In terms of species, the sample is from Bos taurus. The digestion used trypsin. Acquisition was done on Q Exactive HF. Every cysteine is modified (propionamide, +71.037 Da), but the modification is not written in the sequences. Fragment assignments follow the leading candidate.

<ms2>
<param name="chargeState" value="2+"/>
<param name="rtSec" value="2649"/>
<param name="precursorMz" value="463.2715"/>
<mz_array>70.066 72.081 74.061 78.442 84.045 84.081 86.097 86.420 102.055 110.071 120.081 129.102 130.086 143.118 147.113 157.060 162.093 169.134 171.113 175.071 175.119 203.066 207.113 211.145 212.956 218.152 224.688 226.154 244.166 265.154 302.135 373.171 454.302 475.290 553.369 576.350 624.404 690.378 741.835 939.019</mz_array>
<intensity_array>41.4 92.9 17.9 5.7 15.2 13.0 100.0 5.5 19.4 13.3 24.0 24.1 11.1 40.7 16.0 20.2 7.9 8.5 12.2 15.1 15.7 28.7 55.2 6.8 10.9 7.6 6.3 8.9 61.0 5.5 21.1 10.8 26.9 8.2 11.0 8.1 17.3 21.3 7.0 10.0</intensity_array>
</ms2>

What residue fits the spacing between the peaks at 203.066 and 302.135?
The gap equals 99.069 and corresponds to valine (V), which has a residue mass of 99.068.

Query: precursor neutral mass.
Using (m/z − 1.00728) × 2, the mass is 924.528 Da.

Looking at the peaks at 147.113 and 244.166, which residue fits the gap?
The two peaks differ by 97.053; this matches proline (P), residue mass 97.053.

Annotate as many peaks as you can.
147.113 is y1 +K; 244.166 is y2 +P; 454.302 is y4 +PI; 553.369 is y5 +V; 624.404 is y6 +A; 203.066 is b2 +SD; 302.135 is b3 +V; 373.171 is b4 +A; 129.102 is y1-H2O; 130.086 is y1-NH3; 226.154 is y2-H2O; 175.071 is a2; 143.118 is internal VA-CO; 171.113 is internal VA; 211.145 is internal PI; 70.066 is immonium P; 72.081 is immonium V; 84.081 is immonium K-NH3; 86.097 is immonium L/I

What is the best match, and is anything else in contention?
SDVAVPIPK
Reliability: confident, 99%
Competing matches: none in contention

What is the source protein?
Zeta-crystallin (CRYZ, O97764), residues 26 to 34.

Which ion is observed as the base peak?
Ion: immonium L/I. m/z: 86.097. Corresponds to the immonium ion of leucine or isoleucine.